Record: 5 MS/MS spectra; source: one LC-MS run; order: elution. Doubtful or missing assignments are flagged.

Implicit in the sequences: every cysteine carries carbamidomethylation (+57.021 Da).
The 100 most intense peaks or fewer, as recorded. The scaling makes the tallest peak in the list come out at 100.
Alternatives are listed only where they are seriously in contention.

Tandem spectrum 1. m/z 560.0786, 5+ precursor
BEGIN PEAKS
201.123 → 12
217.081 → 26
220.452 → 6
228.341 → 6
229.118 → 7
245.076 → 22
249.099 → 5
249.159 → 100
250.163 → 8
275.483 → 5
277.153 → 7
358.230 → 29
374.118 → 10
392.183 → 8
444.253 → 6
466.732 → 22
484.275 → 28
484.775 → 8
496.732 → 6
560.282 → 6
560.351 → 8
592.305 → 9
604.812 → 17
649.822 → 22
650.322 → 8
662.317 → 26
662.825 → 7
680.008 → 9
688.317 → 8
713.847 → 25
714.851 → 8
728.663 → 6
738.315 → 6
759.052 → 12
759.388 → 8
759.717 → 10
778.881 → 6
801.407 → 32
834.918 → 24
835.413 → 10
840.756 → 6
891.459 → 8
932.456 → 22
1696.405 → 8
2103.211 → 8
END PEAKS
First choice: YIDEEVQHLLEGADTDHDGRLTIR as its M+1 isotope (prob. 90%)
Formula: C119H187N35O43
Monoisotopic mass: 2794.3522 Da
Peak annotations: 201.123 ID-28 internal, 217.081 DT internal, 229.118 ID internal, 245.076 DE internal, 249.159 a2, 250.163 a2 isotope, 277.153 b2, 358.230 y6^2+, 374.118 DEE internal, 392.183 b3, 484.275 y8^2+, 484.775 y8^2+ isotope, 592.305 y10^2+, 649.822 y11^2+, 650.322 y11^2+ isotope, 713.847 b12^2+, 759.052 y20^3+, 759.388 y20^3+ isotope, 759.717 y20^3+ 2nd isotope, 834.918 y15^2+, 835.413 y15^2+ isotope, 891.459 y16^2+, 932.456 p^3+

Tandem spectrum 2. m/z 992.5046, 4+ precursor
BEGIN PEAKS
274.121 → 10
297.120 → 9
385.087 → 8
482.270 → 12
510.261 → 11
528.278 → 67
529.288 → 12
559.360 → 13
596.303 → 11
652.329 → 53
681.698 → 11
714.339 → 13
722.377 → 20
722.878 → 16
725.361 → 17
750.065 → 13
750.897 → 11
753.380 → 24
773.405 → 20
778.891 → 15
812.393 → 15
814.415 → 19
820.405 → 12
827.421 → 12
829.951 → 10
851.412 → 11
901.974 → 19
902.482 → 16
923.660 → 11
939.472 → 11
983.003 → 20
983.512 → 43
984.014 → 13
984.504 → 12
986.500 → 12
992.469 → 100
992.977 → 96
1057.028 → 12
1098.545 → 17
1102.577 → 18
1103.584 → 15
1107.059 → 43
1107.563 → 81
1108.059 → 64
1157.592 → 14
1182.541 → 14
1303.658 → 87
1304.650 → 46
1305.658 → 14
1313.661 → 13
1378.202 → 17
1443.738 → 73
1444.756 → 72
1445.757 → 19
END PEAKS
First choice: GNDKLPGAWGTIEGQQVTFYGSTIPMISNKPEGTEIK as its M+3 isotope (prob. 55%)
Peak annotations: 510.261 b5-18, 528.278 b5, 529.288 y5-18, 722.377 y13^2+, 722.878 y13^2+ isotope, 753.380 b8, 773.405 y7, 939.472 b9, 983.003 y18^2+, 983.512 y18^2+ isotope, 984.014 y18^2+ 2nd isotope, 1098.545 y20-17^2+, 1102.577 y10, 1103.584 y10 isotope, 1107.059 y20^2+, 1107.563 y20^2+ isotope, 1108.059 y20^2+ 2nd isotope, 1443.738 y13

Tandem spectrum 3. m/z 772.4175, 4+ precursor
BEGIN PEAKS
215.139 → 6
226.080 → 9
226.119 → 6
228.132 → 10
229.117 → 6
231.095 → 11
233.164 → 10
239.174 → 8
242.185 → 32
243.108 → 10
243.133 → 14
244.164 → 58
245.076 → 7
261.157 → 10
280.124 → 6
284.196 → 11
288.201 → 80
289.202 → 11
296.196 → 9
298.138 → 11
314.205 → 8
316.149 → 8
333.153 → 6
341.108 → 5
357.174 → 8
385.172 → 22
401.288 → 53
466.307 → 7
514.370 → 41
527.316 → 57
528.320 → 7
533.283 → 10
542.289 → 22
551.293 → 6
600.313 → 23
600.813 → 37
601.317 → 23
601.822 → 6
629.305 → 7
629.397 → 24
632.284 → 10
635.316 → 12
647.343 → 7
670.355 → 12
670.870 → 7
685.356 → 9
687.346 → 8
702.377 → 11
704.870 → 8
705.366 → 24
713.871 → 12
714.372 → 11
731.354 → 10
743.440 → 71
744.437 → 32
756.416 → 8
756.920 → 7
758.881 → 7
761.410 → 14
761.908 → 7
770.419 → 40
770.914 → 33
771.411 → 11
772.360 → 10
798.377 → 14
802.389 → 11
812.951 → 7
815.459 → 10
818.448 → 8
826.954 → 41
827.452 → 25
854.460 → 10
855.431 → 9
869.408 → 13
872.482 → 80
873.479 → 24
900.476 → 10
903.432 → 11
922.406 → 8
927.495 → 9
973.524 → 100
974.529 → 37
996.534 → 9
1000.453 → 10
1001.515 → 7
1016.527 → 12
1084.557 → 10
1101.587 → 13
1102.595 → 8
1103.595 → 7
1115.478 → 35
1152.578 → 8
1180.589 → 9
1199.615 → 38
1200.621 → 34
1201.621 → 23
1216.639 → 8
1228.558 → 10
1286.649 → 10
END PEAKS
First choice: AVLKDPEDKTELSLLFANQTENDILLR as its M+1 isotope (prob. 98%)
Formula: C136H225N35O46
Monoisotopic mass: 3084.6343 Da
Peak annotations: 215.139 EL-28 internal, 229.117 DI internal, 231.095 TE internal, 233.164 LF-28 internal, 242.185 LK internal, 243.108 NQ internal, 243.133 EL internal, 245.076 ED internal, 261.157 LF internal, 284.196 b3, 288.201 y2, 289.202 y2 isotope, 296.196 LSL-18 internal, 314.205 LSL internal, 333.153 FAN internal, 401.288 y3, 514.370 y4, 527.316 b5, 528.320 b5 isotope, 542.289 y9-18^2+, 551.293 y9^2+, 629.397 y5, 635.316 y11-17^2+, 670.355 b12^2+, 704.870 b13-18^2+, 705.366 b13-17^2+, 713.871 b13^2+, 714.372 b13^2+ isotope, 743.440 y6, 744.437 y6 isotope, 761.410 b14-18^2+, 761.908 b14-18^2+ isotope, 770.419 b14^2+, 770.914 b14^2+ isotope, 771.411 b14^2+ 2nd isotope, 818.448 b15-17^2+, 826.954 b15^2+, 827.452 b15^2+ isotope, 854.460 y7-18, 872.482 y7, 873.479 y7 isotope, 900.476 b16^2+, 927.495 b17-17^2+, 973.524 y8, 974.529 y8 isotope, 996.534 b9, 1084.557 y9-17, 1101.587 y9, 1102.595 y9 isotope, 1103.595 y9 2nd isotope, 1286.649 y11

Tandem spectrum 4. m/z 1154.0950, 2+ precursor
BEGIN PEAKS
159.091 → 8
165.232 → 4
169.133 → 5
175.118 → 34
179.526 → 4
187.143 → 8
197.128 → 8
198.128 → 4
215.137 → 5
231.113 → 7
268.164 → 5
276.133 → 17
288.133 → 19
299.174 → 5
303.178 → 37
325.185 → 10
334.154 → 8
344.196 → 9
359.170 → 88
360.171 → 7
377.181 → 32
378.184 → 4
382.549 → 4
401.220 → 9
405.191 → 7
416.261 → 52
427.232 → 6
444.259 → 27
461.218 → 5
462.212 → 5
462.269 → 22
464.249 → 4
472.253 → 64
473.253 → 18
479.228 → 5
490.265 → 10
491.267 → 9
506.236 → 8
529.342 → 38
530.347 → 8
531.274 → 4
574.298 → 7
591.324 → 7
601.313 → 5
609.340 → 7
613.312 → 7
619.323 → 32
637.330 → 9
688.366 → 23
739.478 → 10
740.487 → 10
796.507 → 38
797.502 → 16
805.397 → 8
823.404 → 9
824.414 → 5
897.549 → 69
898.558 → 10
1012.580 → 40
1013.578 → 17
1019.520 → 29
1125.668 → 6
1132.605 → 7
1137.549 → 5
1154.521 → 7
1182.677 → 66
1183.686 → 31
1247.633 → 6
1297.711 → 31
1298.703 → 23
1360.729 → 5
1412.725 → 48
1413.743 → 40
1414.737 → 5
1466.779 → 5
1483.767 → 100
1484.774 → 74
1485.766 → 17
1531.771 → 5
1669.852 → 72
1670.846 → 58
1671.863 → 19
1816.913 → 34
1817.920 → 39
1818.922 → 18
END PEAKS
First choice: AGFTIFWADDGLDTGPILLQR as its M+1 isotope (prob. 99%)
Formula: C107H160N26O31
Monoisotopic mass: 2305.1743 Da
Peak annotations: 159.091 immonium W, 175.118 y1, 187.143 TI-28 internal, 197.128 TI-18 internal, 215.137 TI internal, 268.164 GPI internal, 276.133 b3, 303.178 y2, 334.154 FW internal, 359.170 b4-18, 360.171 b4-18 isotope, 377.181 b4, 378.184 b4 isotope, 405.191 FWA internal, 416.261 y3, 462.269 a5, 472.253 b5-18, 473.253 b5-18 isotope, 490.265 b5, 529.342 y4, 530.347 y4 isotope, 609.340 a6, 619.323 b6-18, 637.330 b6, 739.478 y6, 740.487 y6 isotope, 796.507 y7, 805.397 b7-18, 823.404 b7, 824.414 b7 isotope, 897.549 y8, 898.558 y8 isotope, 1012.580 y9, 1013.578 y9 isotope, 1125.668 y10, 1182.677 y11, 1183.686 y11 isotope, 1297.711 y12, 1298.703 y12 isotope, 1412.725 y13, 1483.767 y14, 1484.774 y14 isotope, 1485.766 y14 2nd isotope, 1669.852 y15, 1670.846 y15 isotope, 1671.863 y15 2nd isotope, 1816.913 y16, 1817.920 y16 isotope, 1818.922 y16 2nd isotope

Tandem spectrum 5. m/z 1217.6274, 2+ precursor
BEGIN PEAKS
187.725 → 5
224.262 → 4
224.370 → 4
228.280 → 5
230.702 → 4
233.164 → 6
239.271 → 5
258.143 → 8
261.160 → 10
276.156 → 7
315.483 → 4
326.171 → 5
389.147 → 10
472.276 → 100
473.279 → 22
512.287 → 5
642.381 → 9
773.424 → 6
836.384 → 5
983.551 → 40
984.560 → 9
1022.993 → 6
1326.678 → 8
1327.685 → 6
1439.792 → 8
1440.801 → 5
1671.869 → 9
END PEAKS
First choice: LFICDLTMLEDVPLMGIPVEK as its M+1 isotope (prob. 90%)
Formula: C110H181N23O32S3
Monoisotopic mass: 2432.2405 Da
Peak annotations: 233.164 a2, 258.143 y2-18, 261.160 b2, 276.156 y2, 326.171 PVE internal, 389.147 ICD internal, 472.276 y4, 473.279 y4 isotope, 512.287 PLMGI internal, 642.381 y6, 773.424 y7, 983.551 y9, 984.560 y9 isotope, 1439.792 y13, 1440.801 y13 isotope, 1671.869 y15

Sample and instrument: Source species: Trichoplax sp. H2. Experimental condition: material: whole animals. Digestion enzyme: trypsin. Acquired on Q Exactive with HCD.